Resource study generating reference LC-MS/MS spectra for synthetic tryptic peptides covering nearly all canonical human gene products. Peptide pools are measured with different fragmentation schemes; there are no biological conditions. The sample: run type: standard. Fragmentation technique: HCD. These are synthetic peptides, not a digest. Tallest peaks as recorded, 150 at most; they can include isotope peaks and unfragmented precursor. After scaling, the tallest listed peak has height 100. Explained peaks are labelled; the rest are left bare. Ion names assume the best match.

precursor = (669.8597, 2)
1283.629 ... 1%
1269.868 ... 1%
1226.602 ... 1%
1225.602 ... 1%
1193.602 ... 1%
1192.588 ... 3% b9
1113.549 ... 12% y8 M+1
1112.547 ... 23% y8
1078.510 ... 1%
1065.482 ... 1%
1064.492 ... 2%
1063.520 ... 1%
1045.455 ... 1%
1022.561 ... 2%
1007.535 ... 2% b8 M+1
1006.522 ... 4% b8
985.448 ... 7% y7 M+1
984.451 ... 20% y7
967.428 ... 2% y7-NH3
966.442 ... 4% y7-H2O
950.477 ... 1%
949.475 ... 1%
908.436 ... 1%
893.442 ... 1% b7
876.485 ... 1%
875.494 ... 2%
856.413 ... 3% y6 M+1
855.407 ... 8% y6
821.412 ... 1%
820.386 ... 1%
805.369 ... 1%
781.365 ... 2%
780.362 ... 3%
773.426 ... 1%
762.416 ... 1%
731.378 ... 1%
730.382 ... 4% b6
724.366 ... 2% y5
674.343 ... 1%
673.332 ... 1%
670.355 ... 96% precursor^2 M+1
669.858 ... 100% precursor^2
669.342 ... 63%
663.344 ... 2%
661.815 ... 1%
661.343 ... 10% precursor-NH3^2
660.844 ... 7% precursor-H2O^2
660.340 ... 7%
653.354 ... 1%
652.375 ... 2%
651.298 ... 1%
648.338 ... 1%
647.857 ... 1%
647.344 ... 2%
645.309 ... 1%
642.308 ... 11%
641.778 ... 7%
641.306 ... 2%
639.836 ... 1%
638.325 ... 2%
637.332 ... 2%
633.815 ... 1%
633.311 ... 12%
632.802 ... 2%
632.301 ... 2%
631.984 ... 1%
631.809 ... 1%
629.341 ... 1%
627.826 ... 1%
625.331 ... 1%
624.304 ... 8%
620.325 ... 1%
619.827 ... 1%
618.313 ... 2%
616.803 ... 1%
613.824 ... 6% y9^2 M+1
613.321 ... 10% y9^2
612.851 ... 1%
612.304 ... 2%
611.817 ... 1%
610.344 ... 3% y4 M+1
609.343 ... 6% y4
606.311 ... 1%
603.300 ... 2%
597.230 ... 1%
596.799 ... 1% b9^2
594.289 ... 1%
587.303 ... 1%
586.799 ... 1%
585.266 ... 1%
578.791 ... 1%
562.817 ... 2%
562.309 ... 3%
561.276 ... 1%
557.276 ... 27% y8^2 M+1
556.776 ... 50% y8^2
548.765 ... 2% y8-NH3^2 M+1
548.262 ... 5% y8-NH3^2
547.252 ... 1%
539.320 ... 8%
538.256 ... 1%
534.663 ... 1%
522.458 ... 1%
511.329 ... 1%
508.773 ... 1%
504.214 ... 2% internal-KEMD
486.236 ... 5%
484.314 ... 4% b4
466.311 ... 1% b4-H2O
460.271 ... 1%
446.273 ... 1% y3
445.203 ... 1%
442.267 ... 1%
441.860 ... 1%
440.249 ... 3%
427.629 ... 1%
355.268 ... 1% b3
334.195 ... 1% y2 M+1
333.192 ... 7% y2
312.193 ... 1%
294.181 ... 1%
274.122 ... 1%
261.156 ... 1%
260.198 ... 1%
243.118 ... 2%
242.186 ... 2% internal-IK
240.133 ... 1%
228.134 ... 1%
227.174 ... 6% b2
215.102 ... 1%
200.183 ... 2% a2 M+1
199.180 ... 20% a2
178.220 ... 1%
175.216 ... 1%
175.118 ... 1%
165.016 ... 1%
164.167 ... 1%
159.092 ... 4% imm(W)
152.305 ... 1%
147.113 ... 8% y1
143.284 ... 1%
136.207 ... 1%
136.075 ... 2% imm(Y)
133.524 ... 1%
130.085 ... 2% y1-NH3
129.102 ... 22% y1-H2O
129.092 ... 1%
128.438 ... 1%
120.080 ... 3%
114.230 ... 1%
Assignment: LIKEMDYLWK
Confidence: 0.99
Competing matches: nothing close
Mods: none | Formula: C64H99N13O16S | Bonds covered: 9 of 9 | Neutral mass: 1337.705 Da | Residues the ladder does not order: none